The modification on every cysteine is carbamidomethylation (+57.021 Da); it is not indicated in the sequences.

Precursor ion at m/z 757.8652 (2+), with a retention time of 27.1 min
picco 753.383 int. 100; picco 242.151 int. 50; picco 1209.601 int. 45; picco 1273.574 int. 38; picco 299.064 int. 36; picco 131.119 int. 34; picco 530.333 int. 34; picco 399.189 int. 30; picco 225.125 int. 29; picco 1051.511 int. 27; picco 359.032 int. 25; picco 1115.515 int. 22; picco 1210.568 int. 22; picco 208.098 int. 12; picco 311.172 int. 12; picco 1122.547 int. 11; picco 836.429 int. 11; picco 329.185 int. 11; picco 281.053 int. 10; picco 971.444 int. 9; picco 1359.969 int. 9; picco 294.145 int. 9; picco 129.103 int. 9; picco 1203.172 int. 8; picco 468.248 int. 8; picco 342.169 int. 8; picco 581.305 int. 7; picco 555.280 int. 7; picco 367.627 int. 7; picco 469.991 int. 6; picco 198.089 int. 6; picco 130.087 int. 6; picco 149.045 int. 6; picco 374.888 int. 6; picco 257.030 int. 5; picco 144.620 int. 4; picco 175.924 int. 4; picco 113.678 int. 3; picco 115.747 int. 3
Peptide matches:
  LQSAGSAM(+15.99)PTSSSFK (99%)
Modifications: oxidation on M8 | Bonds covered: 7 of 14 | Organism: Homo sapiens | Observed mass: 1513.716 Da | Order not fixed by the main ion series: L1-Q2, G5-S6, A7-M8, P9-T10, S12-K15
Assignments: 753.383 y7, 242.151 b2, 1273.574 y13, 225.125 b2-NH3, 1051.511 y11-CH4SO, 1115.515 y11, 311.172 b3-H2O, 1122.547 y12-CH4SO, 329.185 b3, 971.444 y9, 129.103 y1-H2O, 468.248 y4, 555.280 y5, 130.087 y1-NH3

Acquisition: Sample from Homo sapiens. Enzymatic digestion was performed using trypsin. The experiment used HCD for fragmentation.